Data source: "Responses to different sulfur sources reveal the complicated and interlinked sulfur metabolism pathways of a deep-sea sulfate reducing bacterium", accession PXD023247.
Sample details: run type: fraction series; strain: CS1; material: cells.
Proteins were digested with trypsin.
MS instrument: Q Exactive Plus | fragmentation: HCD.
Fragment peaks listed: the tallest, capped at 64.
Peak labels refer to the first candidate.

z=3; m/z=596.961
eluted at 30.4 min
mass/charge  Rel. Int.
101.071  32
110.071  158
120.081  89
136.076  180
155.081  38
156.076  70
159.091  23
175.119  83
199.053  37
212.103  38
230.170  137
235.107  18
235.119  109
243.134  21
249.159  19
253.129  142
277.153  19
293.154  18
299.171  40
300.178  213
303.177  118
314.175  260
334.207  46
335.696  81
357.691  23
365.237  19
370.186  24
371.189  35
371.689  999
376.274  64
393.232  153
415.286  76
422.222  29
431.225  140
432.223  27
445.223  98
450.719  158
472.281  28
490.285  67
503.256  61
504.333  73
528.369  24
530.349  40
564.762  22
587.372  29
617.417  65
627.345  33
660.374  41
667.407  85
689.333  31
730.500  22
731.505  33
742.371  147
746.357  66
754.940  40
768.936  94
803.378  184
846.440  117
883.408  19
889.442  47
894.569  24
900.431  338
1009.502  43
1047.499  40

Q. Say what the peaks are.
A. 175.119 y1; 303.177 y2; 432.223 y3; 503.256 y4; 689.333 y5; 746.357 y6; 803.378 y7; 900.431 y8; 450.719 y8(2+); 1047.499 y9; 393.232 b1; 490.285 b2; 627.345 b3; 314.175 b3(2+); 742.371 b4; 371.689 b4(2+); 889.442 b5; 445.223 b5(2+); 883.408 y8-NH3; 365.237 a1; 155.081 int PG; 212.103 int PGG; 235.119 int PH; 101.071 imm(Q); 110.071 imm(H); 120.081 imm(F); 136.076 imm(Y); 159.091 imm(W); 230.170 whole tag

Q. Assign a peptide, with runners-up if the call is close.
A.
- [TMT6plex]-YPHDFPGGWAEQR: 0.99

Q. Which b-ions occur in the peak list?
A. b1, b2, b3, b4 and b5.

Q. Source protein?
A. Replication-associated recombination protein A (E8L03_03940, A0ABX6NNF1), residues 361 to 373 (other genes whose proteins hold it: 1).

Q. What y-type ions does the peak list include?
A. y1, y2, y3, y4, y5, y6, y7, y8 and y9.

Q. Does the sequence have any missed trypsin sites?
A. No site was missed.